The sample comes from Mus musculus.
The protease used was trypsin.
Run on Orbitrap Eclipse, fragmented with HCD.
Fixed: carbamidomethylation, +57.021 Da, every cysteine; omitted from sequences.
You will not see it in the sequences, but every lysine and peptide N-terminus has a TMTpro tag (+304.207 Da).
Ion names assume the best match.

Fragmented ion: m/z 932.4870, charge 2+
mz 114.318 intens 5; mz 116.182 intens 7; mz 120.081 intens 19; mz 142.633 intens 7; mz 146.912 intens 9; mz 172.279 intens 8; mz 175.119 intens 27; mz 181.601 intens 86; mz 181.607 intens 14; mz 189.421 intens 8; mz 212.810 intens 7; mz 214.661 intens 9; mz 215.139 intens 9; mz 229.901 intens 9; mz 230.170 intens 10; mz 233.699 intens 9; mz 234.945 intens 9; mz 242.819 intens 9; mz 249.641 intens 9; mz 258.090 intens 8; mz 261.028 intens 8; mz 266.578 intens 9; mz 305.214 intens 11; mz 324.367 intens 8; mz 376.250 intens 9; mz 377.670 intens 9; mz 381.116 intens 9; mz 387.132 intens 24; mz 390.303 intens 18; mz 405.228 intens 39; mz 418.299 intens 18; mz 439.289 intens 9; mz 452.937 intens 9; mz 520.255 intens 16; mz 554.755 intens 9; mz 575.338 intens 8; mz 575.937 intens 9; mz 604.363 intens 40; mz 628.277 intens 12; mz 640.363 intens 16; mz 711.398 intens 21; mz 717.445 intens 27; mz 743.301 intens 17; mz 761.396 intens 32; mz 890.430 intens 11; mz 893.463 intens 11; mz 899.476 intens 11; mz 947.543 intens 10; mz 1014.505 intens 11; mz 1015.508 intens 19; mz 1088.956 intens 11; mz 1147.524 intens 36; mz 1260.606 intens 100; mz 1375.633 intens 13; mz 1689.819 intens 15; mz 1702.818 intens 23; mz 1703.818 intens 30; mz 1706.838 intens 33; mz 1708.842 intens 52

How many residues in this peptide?
Number of residues: 13.

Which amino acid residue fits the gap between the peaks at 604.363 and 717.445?
The difference is 113.082, which corresponds to leucine or isoleucine (L/I), residue mass 113.084.

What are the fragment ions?
y1 +R at 175.119, y3 +MV at 405.228, y4 +D at 520.255, y6 +LQ at 761.396, y9 +PCE at 1147.524, y10 +L at 1260.606, y11 +D at 1375.633, b1 +L at 418.299, b3 +AD at 604.363, b4 +L at 717.445, a1 at 390.303, int(PCE) at 387.132, int(PCELQ) at 628.277, int(PCELQD) at 743.301, intact tag at 305.214

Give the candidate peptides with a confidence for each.
LADLPCELQDMVR 99%

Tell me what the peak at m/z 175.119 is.
The peak at m/z 175.119 comes from y1, that is, the last residue (R), charge 1+.

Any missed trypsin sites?
Missed cleavages: none.

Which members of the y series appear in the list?
y1, y3, y4, y6, y9, y10 and y11.

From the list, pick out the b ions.
b1, b3 and b4.